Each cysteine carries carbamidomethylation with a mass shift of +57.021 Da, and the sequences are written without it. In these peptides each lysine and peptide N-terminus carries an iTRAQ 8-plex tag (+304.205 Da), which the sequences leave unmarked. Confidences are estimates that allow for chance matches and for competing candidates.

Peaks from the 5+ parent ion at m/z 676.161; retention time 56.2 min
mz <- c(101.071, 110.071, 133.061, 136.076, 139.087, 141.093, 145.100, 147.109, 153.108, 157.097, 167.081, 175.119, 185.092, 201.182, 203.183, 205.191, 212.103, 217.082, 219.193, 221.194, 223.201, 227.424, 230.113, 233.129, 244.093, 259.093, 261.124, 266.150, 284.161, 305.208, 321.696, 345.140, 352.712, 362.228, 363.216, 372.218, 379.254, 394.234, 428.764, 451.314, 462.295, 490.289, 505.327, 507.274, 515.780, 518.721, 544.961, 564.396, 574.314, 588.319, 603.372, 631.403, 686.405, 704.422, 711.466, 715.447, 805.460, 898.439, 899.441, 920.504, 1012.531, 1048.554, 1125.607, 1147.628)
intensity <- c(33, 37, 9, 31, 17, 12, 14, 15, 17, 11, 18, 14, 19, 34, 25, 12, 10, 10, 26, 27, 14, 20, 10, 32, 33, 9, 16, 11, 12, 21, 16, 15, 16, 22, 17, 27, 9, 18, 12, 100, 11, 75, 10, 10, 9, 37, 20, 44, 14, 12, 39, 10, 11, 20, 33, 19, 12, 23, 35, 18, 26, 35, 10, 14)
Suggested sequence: GQLTTDQVFPYPSVLNEDQTQFLK
Conf.: 0.90
Modified residues: only the fixed ones
Molecular formula: C139[13C]14H238N36[15N]2O47
Matched intensity: 41%
Bond coverage: 11 of 23
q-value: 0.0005
Protein: Very long-chain specific acyl-CoA dehydrogenase, mitochondrial (ACADVL, A0A452G2D9)
Species: Capra hircus
Ion assignments: [(101.071, "imm Q"), (136.076, "imm Y"), (266.150, "internal PSV-H2O"), (284.161, "internal PSV"), (305.208, "cleaved tag"), (345.140, "internal TDQ"), (362.228, "b1"), (451.314, "y1"), (462.295, "a2"), (490.289, "b2"), (564.396, "y2"), (603.372, "b3"), (686.405, "b4-H2O"), (704.422, "b4"), (711.466, "y3"), (805.460, "b5"), (920.504, "b6"), (1048.554, "b7"), (1147.628, "b8")]

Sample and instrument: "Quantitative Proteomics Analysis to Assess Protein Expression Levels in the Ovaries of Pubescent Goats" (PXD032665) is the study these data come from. Source species: Capra hircus. The study compares ovarian protein abundance between prepubertal and pubertal goats of an indigenous breed to find proteins linked to puberty onset. Left ovaries from three prepubertal and three pubertal goats were labelled with iTRAQ, pooled and analysed together by LC-MS/MS. Recorded for this sample: strain: Anhui white goat; material: ovary; itraq mix: prepubertal and pubertal ovaries. Protein digestion was performed with trypsin. The instrument was Q Exactive HF.